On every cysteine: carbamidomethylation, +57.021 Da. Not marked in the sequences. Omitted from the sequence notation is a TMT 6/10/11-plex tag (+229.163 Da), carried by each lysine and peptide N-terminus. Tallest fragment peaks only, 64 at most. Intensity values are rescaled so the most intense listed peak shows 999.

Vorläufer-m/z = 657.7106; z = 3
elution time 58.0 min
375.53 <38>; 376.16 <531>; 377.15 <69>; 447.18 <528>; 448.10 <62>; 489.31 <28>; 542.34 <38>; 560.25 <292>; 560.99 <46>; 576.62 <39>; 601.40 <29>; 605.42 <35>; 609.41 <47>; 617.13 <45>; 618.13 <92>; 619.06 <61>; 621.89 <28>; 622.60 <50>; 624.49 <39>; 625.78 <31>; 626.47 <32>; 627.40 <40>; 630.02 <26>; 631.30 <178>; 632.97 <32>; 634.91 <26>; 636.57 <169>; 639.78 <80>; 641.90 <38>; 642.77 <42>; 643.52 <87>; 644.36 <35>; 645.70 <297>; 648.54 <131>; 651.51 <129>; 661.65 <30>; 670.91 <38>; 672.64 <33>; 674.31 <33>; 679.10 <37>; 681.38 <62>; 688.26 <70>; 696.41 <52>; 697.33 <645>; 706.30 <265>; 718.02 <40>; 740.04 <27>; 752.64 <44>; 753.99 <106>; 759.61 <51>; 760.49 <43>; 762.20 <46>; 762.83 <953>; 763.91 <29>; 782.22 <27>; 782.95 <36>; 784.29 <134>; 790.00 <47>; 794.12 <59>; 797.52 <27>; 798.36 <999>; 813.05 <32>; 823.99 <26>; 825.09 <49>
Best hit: LVSYSTNGTTSALAK
Estimated probability: 90%
Modified residues: only the fixed ones
Formula: C81[13C]8H149N19[15N]2O28
Matched intensity: 63%
Bond coverage: 4 of 14
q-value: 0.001
Protein match: NAD(+) hydrolase SARM1 (Sarm1, Q6PDS3)
Residues: 377-391
Species: Mus musculus
Fragment matches: y(1) 376.16; y(1) isotope 377.15; y(2) 447.18; y(2) isotope 448.10; y(3) 560.25; b(10)-18^2+ 618.13; y(4) 631.30; b(12)-18^2+ 697.33; b(12)^2+ 706.30; b(13)-18^2+ 753.99; b(13)^2+ 762.83; b(14)^2+ 798.36

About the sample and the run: The sample was taken from Mus musculus. For digestion, trypsin was used. Ion dissociation was performed by CID. Fragment tolerance: 0.5 m/z.